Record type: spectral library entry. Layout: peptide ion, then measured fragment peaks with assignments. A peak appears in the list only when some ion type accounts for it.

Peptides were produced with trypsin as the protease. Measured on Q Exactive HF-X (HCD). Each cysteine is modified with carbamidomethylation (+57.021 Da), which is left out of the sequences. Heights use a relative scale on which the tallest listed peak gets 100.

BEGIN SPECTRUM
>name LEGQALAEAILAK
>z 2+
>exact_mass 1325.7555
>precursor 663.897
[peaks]
129.10:15 (y1-H2O)
147.11:19 (y1)
186.09:24 (int. GQ)
199.18:12 (int. IL-CO)
215.14:100 (a2)
218.15:19 (y2)
227.18:17 (int. IL)
243.14:85 (b2)
257.13:18 (int. GQA)
331.24:25 (y3)
385.21:12 (int. ALAE)
386.17:12 (int. EGQA)
499.26:13 (b5)
515.36:15 (y5)
644.41:21 (y6)
715.44:60 (y7)
828.53:48 (y8)
899.57:59 (y9)
1084.65:57 (y11)
END SPECTRUM
Assignment confidence: secure

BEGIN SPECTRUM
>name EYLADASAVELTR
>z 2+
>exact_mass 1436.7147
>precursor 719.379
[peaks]
136.08:24 (imm Y)
175.12:22 (y1)
185.13:13 (int. LA)
215.14:17 (int. LT)
243.14:15 (int. EL)
265.12:88 (a2)
275.11:19 (b2-H2O)
293.12:86 (b2)
300.16:40 (int. LAD)
388.19:43 (b3-H2O)
389.26:13 (y3)
406.20:22 (b3)
459.23:10 (b4-H2O)
518.30:25 (y4)
574.26:12 (b5-H2O)
617.37:24 (y5)
688.41:34 (y6)
775.44:60 (y7)
846.48:58 (y8)
961.51:90 (y9)
1032.55:100 (y10)
1145.63:35 (y11)
END SPECTRUM
Assignment confidence: probable

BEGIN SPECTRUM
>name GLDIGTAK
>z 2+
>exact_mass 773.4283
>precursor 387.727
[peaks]
129.10:50 (y1-H2O)
130.09:33 (y1-NH3)
143.12:100 (a2)
147.11:50 (y1)
171.12:22 (b2)
201.13:28 (y2-NH3)
218.15:14 (y2)
258.15:24 (a3)
286.15:14 (b3)
376.22:21 (y4)
489.31:16 (y5)
604.34:52 (y6)
END SPECTRUM
Assignment confidence: secure